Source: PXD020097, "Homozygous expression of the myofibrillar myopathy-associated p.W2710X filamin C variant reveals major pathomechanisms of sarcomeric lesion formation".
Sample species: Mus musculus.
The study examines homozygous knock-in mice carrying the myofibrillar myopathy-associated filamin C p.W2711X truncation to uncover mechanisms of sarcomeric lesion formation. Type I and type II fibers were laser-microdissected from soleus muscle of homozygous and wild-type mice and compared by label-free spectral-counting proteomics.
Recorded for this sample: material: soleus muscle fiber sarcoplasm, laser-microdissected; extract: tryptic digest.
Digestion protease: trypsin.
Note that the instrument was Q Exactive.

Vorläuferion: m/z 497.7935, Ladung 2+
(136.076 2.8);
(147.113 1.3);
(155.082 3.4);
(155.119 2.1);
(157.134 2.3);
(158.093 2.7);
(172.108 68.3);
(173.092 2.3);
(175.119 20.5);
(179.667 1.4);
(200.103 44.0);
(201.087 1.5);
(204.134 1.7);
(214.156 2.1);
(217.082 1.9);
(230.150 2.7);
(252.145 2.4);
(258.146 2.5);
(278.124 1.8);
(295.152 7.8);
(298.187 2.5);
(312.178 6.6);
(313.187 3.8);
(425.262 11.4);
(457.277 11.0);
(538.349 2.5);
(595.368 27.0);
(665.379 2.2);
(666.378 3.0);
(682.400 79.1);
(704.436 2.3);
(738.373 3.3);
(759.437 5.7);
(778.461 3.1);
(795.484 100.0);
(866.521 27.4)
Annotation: [(147.113, "y1 +K"), (682.400, "y5"), (795.484, "y6 +L"), (866.521, "y7 +A"), (200.103, "b2 +QA"), (313.187, "b3 +L"), (665.379, "y5-17"), (778.461, "y6-17"), (172.108, "a2")]
Assignment: QALEHLRK
Match confidence: 0.90
Modified residues: none; Elemental formula: C43H75N15O12; Calculated monoisotopic mass: 993.5720 Da; Error: +0.5 ppm; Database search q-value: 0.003; Organism: Mus musculus; Measured neutral mass: 993.572 Da; Stretches of unproven order: E4-R7